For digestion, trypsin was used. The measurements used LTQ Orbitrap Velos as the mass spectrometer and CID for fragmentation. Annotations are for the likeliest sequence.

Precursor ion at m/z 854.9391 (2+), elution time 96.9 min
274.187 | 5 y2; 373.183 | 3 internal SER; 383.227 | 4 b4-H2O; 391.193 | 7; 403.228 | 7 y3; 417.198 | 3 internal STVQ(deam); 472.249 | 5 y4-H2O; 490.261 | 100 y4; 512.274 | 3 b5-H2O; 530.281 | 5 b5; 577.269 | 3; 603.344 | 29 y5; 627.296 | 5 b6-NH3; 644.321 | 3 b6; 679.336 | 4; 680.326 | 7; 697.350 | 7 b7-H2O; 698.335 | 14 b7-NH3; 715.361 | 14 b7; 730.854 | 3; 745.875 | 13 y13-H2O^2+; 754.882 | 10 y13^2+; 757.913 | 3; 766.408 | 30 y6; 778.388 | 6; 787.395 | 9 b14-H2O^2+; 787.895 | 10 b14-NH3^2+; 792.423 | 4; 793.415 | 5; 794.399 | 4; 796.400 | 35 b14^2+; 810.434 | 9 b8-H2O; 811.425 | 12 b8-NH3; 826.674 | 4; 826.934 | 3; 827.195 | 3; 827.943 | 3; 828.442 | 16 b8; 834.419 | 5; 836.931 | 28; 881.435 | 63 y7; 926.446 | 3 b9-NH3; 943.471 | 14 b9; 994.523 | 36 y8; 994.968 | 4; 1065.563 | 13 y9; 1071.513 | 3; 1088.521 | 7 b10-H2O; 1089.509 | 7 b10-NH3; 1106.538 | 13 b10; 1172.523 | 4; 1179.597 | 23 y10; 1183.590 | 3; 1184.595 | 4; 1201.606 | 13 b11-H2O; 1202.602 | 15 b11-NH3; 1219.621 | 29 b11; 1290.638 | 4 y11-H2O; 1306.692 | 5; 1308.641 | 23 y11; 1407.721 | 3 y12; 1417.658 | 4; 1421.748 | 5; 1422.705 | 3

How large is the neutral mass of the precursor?
From (m/z − 1.00728) × 2 we get 1707.864 Da.

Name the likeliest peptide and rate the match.
ISTVQ(deam)NAIDYISERV [99%]

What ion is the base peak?
m/z 490.261 is identified as y4, representing the last 4 residues (SERV), charge 1+.